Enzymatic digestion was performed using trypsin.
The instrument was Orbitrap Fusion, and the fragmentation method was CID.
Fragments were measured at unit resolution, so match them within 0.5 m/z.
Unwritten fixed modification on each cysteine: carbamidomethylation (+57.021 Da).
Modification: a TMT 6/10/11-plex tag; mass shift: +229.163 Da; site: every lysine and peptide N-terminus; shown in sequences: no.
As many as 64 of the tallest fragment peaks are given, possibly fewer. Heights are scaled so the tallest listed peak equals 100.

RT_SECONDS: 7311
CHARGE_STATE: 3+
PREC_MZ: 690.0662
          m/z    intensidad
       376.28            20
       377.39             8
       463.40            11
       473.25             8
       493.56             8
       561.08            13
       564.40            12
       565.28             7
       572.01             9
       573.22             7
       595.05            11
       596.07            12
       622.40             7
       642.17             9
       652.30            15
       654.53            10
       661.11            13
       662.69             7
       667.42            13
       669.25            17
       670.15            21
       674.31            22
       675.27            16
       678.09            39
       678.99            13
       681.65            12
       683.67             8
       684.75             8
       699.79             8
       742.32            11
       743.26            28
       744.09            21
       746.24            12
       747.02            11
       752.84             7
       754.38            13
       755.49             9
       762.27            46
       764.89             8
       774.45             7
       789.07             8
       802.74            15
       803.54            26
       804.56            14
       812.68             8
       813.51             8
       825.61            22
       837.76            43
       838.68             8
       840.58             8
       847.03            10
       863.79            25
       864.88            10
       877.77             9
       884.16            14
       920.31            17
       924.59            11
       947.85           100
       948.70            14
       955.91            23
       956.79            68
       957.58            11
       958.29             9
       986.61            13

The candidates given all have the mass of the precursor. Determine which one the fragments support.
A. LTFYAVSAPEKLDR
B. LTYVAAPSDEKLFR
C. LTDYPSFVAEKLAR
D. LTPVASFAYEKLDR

Which one? A, LTFYAVSAPEKLDR.

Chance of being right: 95%
Fragment assignments: 986.61 is y6; 622.40 is y9^2+; 863.79 is y13^2+; 754.38 is b4; 825.61 is b5; 924.59 is b6; 947.85 is b13^2+